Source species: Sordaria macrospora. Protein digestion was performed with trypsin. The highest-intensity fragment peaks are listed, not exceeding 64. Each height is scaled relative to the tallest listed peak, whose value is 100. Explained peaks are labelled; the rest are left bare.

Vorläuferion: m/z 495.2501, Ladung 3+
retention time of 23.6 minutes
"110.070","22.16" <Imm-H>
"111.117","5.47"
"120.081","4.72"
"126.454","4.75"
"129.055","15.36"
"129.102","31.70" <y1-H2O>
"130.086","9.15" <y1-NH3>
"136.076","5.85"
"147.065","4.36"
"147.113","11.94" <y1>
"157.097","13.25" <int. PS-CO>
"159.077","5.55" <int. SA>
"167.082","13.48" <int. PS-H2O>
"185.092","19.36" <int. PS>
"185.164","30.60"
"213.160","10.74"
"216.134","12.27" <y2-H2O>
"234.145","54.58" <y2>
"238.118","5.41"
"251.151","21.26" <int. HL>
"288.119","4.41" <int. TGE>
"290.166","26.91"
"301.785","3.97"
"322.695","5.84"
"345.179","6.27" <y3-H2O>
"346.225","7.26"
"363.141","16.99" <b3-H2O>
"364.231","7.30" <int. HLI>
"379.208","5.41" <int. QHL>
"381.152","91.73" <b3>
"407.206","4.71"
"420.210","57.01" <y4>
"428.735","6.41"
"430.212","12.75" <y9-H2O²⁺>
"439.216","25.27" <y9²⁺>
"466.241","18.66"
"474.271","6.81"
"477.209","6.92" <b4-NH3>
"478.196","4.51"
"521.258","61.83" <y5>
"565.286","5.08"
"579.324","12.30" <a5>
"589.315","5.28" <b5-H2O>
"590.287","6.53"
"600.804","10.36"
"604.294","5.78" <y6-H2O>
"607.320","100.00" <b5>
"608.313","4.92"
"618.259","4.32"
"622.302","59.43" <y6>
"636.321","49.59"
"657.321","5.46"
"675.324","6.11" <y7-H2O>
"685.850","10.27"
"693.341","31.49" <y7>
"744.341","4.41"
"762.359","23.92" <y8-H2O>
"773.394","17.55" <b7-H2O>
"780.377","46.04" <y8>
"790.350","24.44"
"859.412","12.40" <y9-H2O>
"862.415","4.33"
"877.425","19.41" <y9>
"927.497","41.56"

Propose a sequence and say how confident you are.
DQHLIPSATTGESK - high, 99%